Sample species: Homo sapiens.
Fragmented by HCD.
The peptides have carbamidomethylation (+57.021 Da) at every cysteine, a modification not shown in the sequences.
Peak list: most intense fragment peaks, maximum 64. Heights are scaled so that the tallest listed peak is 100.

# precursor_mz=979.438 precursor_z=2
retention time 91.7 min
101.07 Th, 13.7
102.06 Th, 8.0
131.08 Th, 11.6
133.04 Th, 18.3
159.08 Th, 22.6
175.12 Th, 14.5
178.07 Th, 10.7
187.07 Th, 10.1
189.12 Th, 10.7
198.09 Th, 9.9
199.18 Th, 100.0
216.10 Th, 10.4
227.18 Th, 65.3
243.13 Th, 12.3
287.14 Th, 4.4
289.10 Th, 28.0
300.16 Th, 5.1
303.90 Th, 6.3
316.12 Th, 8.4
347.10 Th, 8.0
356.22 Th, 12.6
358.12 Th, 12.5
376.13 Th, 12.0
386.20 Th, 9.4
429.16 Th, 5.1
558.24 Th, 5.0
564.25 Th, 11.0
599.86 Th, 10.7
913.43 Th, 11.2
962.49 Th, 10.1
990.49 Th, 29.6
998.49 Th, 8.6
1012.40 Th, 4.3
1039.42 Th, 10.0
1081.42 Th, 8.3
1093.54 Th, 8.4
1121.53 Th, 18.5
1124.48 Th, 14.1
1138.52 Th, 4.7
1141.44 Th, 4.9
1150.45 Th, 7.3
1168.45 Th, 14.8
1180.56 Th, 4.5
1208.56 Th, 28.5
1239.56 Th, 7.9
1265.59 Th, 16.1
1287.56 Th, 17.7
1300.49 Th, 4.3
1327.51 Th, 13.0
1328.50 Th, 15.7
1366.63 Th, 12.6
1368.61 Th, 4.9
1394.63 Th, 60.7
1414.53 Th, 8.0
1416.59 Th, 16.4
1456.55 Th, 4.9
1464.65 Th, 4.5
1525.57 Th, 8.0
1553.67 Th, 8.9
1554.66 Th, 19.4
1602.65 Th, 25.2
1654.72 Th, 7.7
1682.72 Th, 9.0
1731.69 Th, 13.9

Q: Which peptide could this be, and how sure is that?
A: LLEGEEYRMSGECQSAV, probability 0.99

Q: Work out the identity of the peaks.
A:
| m/z | ion |
|---|---|
| 199.18 | a2 |
| 227.18 | b2 |
| 1394.63 | b12 |
| 990.49 | b8 |
| 1208.56 | b10 |
| 289.10 | int CQ |
| 1602.65 | y14 |
| 159.08 | int SA |
| 1554.66 | b13 |
| 1121.53 | b9 |
| 133.04 | Imm-C(cam) |
| 1287.56 | y11 |
| 1416.59 | y12 |
| 1265.59 | b11 |
| 1124.48 | y10 |
| 1731.69 | y15 |
| 101.07 | Imm-Q |
| 1366.63 | a12 |
| 356.22 | b3 |
| 358.12 | int CQS-H2O |
| 243.13 | int LE |
| 376.13 | int CQS |
| 131.08 | int SA-CO |
| 564.25 | y5 |
| 189.12 | y2 |
| 216.10 | int QS |
| 187.07 | int EG |
| 198.09 | int QS-H2O |
| 386.20 | y4-H2O |
| 1682.72 | b14 |
| 316.12 | int EGE |
| 1093.54 | a9 |
| 347.10 | int GEC |
| 102.06 | Imm-E |
| 1654.72 | a14 |
| 300.16 | int LEG |
| 1180.56 | a10 |
| 287.14 | int QSA |

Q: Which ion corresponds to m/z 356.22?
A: The signal at m/z 356.22 corresponds to b3, namely the first 3 residues (LLE), charge 1+.

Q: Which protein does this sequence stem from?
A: Keratin, type II cytoskeletal 4 (KRT4, P19013), residues 442 to 458.

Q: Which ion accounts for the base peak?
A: m/z 199.18 is due to a2, that is, the first 2 residues (LL), charge 1+, minus CO.